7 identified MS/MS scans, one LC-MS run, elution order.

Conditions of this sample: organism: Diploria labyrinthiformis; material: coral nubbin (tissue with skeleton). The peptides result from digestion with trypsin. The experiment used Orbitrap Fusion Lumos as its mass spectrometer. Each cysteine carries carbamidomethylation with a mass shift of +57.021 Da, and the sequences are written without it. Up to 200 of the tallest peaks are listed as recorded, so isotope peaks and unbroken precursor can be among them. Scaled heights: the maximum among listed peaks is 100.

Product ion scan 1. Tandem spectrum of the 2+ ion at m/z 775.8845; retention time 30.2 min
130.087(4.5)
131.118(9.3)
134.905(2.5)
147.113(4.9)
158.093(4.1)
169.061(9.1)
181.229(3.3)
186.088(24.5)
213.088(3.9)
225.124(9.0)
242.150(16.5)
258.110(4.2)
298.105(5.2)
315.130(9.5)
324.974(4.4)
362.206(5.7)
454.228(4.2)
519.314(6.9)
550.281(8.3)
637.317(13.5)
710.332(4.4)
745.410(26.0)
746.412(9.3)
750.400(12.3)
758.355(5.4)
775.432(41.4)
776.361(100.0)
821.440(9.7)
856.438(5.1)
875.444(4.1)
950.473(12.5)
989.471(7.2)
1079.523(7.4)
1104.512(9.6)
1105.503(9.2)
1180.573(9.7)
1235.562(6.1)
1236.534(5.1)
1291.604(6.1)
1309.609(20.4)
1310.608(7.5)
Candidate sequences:
* LQETEEALSSTSQK 99%
Backbone bonds with an ion: 10 of 13
Fragment annotation: y1 147.113, y3 362.206, y5 550.281, y6 637.317, y7 750.400, y8 821.440, y9 950.473, y10 1079.523, y11 1180.573, y12 1309.609, b2 242.150, y1-NH3 130.087, y12-H2O 1291.604, y13-H2O++ 710.332, b2-NH3 225.124, b4-H2O 454.228, int QE 258.110, y12 isotope 1310.608

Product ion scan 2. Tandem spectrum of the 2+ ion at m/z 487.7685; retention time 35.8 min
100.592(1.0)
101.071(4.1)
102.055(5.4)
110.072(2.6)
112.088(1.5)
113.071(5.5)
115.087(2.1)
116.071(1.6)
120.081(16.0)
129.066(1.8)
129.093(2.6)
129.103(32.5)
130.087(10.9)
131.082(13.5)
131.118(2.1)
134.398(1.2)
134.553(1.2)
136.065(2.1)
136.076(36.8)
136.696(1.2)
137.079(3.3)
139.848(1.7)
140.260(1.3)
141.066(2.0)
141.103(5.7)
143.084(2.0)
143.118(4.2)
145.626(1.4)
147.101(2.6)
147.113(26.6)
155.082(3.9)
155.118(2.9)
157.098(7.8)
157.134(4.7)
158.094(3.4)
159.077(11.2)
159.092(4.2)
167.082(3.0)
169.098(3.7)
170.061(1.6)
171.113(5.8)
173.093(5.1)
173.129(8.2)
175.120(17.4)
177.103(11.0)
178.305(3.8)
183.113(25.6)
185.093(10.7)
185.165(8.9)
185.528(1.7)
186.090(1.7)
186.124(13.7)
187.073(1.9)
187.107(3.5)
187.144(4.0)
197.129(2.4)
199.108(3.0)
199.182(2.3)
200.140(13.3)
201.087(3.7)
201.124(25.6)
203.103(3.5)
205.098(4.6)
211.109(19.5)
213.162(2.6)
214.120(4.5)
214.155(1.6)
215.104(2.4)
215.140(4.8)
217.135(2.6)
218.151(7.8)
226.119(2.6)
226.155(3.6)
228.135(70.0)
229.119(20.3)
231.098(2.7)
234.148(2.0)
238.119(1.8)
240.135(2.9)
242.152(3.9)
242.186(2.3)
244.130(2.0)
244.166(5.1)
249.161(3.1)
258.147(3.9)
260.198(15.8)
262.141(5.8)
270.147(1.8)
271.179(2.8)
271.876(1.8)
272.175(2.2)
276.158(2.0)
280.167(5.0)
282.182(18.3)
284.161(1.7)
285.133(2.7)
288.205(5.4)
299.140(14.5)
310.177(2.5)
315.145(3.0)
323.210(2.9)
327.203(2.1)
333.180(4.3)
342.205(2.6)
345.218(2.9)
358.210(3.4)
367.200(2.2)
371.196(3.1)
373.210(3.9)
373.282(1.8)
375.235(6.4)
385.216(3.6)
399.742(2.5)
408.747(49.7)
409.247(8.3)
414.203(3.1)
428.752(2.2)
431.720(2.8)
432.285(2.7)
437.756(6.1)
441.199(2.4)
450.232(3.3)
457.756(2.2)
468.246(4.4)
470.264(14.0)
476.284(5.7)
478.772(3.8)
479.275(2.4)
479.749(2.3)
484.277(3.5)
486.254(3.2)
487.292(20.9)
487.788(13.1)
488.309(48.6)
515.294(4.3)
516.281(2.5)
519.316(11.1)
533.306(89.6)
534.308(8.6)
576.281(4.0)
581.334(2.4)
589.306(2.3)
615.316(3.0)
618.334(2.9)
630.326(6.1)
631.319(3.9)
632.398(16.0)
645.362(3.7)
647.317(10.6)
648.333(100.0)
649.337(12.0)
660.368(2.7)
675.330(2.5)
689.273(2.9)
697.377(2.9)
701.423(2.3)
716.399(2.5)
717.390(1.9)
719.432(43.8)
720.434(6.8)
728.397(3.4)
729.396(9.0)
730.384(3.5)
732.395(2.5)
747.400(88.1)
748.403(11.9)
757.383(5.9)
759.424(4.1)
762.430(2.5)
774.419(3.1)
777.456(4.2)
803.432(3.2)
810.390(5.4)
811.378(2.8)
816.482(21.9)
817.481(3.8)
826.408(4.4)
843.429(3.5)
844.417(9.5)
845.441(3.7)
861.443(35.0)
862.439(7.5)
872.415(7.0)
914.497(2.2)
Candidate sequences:
* LNVDGTSLR 99%
Backbone bonds with an ion: 8 of 8
Fragment annotation: y1 175.120, y2 288.205, y3 375.235, y4 476.284, y5 533.306, y6 648.333, y7 747.400, y8 861.443, b2 228.135, b3 327.203, y1-NH3 158.094, y2-NH3 271.179, y3-NH3 358.210, y5-H2O 515.294, y5-NH3 516.281, y6-H2O 630.326, y7-H2O 729.396, y8-H2O 843.429, y8-NH3 844.417, b2-NH3 211.109, b3-NH3 310.177, a2 200.140, int GT-CO 131.082, int GT-H2O 141.066, int GT 159.077, int SL-CO 173.129, int SL-H2O 183.113, int NV-CO 186.124, int VD-CO 187.107, int SL 201.124, int NV 214.120, int VD 215.104, R-NH3 immonium 112.088, y5 isotope 534.308, y6 isotope 649.337, y7 isotope 748.403, y8 isotope 862.439

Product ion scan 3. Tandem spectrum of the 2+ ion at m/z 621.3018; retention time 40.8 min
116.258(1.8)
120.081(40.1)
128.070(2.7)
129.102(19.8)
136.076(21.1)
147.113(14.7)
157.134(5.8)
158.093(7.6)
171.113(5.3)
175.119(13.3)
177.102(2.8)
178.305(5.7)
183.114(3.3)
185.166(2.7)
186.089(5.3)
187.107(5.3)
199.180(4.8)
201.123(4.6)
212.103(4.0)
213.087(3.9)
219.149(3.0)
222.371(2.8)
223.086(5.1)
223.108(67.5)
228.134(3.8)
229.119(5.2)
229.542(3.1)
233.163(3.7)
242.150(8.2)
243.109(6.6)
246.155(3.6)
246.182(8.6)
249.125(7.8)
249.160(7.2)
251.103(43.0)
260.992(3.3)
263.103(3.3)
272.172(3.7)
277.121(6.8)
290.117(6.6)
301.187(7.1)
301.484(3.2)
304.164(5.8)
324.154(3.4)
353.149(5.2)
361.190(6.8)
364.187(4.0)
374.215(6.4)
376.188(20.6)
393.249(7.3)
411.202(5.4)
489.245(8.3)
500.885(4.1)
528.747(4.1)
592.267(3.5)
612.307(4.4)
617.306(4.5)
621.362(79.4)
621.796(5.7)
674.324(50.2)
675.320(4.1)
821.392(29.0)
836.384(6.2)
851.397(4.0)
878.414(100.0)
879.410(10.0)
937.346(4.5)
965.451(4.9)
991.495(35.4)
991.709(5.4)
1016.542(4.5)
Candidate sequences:
* SYLGFGQDQAR 99%
Backbone bonds with an ion: 9 of 10
Fragment annotation: y1 175.119, y2 246.155, y3 374.215, y4 489.245, y5 617.306, y6 674.324, y7 821.392, y7++ 411.202, y8 878.414, y9 991.495, b2 251.103, b3 364.187, y1-NH3 158.093, a2 223.108, int LG 171.113, int GQ 186.089, F immonium 120.081, Y immonium 136.076, y8 isotope 879.410

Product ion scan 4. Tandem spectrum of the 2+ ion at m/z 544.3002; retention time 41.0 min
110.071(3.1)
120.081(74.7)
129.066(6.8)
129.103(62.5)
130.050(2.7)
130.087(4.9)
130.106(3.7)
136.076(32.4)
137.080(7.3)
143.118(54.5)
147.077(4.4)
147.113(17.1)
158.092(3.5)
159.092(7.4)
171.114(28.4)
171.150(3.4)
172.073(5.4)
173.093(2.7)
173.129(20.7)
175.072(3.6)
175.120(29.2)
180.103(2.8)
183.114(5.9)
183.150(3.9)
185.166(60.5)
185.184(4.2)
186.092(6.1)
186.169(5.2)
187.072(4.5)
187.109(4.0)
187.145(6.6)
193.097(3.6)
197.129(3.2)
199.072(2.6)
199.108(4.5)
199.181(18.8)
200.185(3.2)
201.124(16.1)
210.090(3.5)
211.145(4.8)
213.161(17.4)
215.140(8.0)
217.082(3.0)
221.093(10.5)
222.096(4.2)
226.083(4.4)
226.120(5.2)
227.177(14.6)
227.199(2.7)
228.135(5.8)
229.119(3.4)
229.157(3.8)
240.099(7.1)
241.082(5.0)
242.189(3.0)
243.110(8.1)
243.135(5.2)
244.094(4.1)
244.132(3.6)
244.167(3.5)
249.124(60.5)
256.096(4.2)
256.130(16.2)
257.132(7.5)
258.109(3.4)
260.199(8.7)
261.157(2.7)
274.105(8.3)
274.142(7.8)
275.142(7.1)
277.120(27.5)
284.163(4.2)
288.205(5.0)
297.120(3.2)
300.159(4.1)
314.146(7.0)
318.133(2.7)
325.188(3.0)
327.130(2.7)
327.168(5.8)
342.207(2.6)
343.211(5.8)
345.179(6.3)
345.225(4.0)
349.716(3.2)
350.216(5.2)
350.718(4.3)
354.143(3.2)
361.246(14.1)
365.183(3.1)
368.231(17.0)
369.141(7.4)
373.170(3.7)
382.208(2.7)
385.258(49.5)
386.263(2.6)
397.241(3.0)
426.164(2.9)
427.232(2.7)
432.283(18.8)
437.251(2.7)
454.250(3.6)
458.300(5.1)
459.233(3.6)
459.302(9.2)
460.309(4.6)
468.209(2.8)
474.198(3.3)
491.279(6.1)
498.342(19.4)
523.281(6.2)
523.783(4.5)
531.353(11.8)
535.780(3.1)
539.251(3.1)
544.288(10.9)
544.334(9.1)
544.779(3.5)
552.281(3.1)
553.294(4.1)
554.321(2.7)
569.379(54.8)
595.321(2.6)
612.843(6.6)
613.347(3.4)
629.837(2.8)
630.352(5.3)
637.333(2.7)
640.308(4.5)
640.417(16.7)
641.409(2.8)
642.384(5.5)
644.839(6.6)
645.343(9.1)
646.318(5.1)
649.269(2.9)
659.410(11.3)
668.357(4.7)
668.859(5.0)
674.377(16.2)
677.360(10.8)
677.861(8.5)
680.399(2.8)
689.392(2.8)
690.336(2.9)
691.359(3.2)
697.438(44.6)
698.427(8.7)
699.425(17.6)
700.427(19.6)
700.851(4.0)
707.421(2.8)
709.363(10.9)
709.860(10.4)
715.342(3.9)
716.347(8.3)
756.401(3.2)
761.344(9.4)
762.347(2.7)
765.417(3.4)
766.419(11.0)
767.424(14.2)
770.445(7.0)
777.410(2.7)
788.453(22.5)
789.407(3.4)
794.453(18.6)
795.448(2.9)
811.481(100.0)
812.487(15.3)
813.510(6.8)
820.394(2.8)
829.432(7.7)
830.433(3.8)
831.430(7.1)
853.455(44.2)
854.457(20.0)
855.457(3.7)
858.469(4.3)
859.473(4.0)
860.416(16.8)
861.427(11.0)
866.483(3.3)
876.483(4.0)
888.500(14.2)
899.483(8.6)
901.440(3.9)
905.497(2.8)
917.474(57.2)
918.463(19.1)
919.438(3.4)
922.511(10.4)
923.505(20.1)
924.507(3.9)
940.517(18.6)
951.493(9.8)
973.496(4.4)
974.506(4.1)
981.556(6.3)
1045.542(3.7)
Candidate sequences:
* FENGAAIPIR 99%
Backbone bonds with an ion: 9 of 9
Fragment annotation: y1 175.120, y2 288.205, y3 385.258, y4 498.342, y5 569.379, y6 640.417, y7 697.438, y8 811.481, y9 940.517, b2 277.120, y1-NH3 158.092, y3-NH3 368.231, y8-NH3 794.453, y9-H2O 922.511, y9-NH3 923.505, a2 249.124, int NGA 243.110, int NGAA 314.146, F immonium 120.081, y3 isotope 386.263, y8 isotope 812.487, y9-NH3 isotope 924.507

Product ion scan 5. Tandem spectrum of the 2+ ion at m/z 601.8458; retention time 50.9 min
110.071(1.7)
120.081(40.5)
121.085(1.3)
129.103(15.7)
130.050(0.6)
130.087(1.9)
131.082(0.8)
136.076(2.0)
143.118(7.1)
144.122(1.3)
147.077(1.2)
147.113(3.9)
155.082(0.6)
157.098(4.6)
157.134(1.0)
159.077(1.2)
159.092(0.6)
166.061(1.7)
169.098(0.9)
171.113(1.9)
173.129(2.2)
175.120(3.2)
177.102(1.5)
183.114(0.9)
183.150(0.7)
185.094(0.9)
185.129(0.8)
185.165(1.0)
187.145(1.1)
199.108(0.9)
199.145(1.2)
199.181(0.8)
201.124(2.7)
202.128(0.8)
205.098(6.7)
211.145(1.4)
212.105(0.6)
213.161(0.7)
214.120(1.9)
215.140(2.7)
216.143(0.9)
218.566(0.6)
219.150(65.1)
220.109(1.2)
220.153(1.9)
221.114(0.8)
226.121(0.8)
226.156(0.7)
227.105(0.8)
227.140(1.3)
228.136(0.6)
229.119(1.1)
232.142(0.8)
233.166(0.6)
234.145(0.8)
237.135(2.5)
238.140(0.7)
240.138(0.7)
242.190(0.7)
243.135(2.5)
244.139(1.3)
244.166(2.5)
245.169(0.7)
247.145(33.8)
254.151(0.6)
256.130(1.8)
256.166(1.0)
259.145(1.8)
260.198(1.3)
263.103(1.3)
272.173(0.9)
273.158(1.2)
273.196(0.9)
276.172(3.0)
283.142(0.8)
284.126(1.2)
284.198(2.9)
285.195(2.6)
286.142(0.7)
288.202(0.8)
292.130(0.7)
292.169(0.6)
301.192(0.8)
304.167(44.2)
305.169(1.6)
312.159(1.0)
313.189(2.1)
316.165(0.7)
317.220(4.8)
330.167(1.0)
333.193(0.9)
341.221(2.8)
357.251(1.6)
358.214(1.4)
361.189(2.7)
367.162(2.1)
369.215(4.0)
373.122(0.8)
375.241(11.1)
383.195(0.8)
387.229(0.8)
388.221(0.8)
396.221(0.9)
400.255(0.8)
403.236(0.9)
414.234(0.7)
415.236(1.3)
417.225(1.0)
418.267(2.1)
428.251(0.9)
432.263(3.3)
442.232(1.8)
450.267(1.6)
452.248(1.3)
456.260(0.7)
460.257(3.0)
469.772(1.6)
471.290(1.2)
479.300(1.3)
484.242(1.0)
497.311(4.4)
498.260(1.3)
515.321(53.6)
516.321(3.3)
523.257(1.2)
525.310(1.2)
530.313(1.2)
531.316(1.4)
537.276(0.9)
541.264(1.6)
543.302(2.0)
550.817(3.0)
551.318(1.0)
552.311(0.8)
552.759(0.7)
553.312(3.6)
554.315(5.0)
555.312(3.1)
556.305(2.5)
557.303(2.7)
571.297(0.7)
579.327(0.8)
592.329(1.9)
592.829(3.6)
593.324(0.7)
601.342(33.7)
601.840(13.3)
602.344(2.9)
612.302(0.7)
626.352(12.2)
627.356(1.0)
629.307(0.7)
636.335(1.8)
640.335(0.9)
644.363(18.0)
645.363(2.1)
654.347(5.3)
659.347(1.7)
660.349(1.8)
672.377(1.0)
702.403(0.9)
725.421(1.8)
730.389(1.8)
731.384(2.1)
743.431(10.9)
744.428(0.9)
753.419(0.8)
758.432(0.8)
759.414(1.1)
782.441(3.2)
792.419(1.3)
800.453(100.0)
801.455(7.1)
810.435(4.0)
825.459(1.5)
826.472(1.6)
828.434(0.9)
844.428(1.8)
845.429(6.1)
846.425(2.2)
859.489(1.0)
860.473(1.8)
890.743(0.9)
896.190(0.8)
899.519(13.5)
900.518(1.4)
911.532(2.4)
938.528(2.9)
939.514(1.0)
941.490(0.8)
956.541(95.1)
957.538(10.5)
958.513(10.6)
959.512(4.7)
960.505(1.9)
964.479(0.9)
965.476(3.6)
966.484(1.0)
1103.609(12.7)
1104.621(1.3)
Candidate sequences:
* VFGVGVEPTGLK 99%
Backbone bonds with an ion: 11 of 11
Fragment annotation: y1 147.113, y2 260.198, y3 317.220, y4 418.267, y5 515.321, y6 644.363, y7 743.431, y8 800.453, y9 899.519, y9++ 450.267, y10 956.541, y11 1103.609, y11++ 552.311, b2 247.145, b3 304.167, b4 403.236, b5 460.257, y1-H2O 129.103, y1-NH3 130.087, y4-H2O 400.255, y5-H2O 497.311, y6-H2O 626.352, y7-H2O 725.421, y8-H2O 782.441, y10-H2O 938.528, y10-NH3 939.514, y10-H2O++ 469.772, y11-H2O++ 543.302, a2 219.150, a3 276.172, a4 375.241, a5 432.263, parent++ 601.840, int TG-CO 131.082, int GL-CO 143.118, int GV 157.098, int TG 159.077, int GL 171.113, int FG-CO 177.102, int PT 199.108, int VE-CO 201.124, int FG 205.098, int GVG 214.120, int EP 227.105, int VE 229.119, int PTG 256.130, int VGV 256.166, int GVE 286.142, int GVGV 313.189, int FGVG 361.189, int PTGL 369.215, int GVEP 383.195, F immonium 120.081, F immonium isotope 121.085, int GL-CO isotope 144.122, int VE-CO isotope 202.128, a2 isotope 220.153, b3 isotope 305.169, y5 isotope 516.321, parent++ isotope 602.344, y6-H2O isotope 627.356, y6 isotope 645.363, y7 isotope 744.428, y8 isotope 801.455, y9 isotope 900.518, y10 isotope 957.538, y11 isotope 1104.621

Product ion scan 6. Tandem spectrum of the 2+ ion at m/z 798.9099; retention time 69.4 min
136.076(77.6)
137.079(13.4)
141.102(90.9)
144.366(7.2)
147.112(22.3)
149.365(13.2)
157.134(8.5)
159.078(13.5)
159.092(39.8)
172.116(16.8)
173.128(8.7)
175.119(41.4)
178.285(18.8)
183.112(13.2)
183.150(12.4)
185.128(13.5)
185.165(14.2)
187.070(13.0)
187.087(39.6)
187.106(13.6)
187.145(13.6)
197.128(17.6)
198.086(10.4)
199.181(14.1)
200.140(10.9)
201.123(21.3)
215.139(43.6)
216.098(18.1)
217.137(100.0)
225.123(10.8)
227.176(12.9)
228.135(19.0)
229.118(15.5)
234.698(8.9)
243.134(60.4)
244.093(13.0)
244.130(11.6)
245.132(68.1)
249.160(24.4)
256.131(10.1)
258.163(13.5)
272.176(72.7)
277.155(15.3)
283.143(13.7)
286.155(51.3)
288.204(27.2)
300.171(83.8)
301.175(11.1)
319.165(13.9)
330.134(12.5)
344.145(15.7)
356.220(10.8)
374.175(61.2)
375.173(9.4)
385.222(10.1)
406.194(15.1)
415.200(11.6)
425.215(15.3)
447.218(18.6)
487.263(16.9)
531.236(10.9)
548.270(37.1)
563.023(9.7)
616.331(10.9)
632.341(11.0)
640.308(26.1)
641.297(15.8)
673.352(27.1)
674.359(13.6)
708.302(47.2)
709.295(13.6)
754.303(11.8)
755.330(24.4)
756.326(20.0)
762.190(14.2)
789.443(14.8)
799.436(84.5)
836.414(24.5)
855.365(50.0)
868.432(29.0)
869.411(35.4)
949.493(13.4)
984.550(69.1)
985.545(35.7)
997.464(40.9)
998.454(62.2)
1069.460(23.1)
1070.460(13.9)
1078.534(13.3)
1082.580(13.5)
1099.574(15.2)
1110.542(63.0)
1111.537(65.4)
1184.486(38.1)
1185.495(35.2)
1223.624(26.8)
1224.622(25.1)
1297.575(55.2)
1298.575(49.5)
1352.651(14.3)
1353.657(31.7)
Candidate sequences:
* MLEILELDTNSYR 90%
Backbone bonds with an ion: 9 of 12
Fragment annotation: y1 175.119, y3 425.215, y5 640.308, y6 755.330, y7 868.432, y8 997.464, y9 1110.542, y10 1223.624, y11 1352.651, b2 245.132, b3 374.175, b4 487.263, a2 217.137, int LEI 356.220, Y immonium 136.076, Y immonium isotope 137.079, y6 isotope 756.326, y9 isotope 1111.537, y10 isotope 1224.622

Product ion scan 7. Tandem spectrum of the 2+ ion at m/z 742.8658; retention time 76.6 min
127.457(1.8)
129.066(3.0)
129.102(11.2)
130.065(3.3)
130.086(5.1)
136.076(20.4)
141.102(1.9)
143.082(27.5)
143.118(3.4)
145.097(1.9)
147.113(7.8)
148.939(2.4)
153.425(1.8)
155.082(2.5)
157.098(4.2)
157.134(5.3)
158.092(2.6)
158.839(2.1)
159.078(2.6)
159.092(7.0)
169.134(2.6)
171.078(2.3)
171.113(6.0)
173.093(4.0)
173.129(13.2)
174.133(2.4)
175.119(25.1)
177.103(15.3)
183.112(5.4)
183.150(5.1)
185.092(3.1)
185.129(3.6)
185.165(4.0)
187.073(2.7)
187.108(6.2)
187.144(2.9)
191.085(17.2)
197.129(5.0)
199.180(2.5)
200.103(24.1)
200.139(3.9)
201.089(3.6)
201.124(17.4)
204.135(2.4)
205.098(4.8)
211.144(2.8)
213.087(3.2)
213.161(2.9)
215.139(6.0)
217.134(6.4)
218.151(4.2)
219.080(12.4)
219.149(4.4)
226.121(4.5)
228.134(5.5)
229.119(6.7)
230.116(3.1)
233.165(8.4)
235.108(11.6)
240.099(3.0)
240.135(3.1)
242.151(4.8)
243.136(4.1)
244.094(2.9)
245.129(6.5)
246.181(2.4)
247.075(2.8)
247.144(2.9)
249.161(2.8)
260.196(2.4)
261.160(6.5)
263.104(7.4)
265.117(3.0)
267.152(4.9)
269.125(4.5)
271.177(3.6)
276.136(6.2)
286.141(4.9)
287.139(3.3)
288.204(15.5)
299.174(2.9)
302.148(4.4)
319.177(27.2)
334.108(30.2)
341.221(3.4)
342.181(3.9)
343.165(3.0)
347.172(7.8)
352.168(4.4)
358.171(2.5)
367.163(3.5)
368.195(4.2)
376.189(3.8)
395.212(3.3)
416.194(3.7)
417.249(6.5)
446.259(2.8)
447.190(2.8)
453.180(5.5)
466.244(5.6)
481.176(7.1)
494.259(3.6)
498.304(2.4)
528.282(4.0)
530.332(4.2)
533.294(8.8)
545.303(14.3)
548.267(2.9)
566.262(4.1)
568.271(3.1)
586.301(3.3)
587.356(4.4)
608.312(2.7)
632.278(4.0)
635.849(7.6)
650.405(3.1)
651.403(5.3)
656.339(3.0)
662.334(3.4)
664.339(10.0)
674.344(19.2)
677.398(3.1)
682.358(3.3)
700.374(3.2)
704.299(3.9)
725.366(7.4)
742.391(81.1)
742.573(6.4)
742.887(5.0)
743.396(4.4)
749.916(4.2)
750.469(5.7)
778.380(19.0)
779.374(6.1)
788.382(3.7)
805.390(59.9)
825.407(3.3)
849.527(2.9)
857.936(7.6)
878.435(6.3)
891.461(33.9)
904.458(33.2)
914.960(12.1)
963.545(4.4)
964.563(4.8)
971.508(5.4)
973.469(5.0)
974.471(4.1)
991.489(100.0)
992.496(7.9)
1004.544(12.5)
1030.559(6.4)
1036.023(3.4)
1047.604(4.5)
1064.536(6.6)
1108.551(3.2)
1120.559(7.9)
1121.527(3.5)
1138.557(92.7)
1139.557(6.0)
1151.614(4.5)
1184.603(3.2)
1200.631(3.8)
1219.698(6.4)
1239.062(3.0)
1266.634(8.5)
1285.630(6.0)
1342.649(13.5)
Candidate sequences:
* AAGFFSVMEQELR 99%
Backbone bonds with an ion: 11 of 12
Fragment annotation: y1 175.119, y2 288.204, y3 417.249, y4 545.303, y5 674.344, y6 805.390, y7 904.458, y8 991.489, y9 1138.557, y10 1285.630, y11 1342.649, b2 143.082, b3 200.103, b4 347.172, y1-NH3 158.092, y2-NH3 271.177, y4-NH3 528.282, y5-H2O 656.339, y9-NH3 1121.527, b7-H2O 662.334, a4 319.177, int AG 129.066, int GF-CO 177.103, int SV 187.108, int GF 205.098, int EL-CO 215.139, int FS 235.108, int EL 243.136, int AGF 276.136, int GFF 352.168, int SVME 447.190, y8 isotope 992.496, y9 isotope 1139.557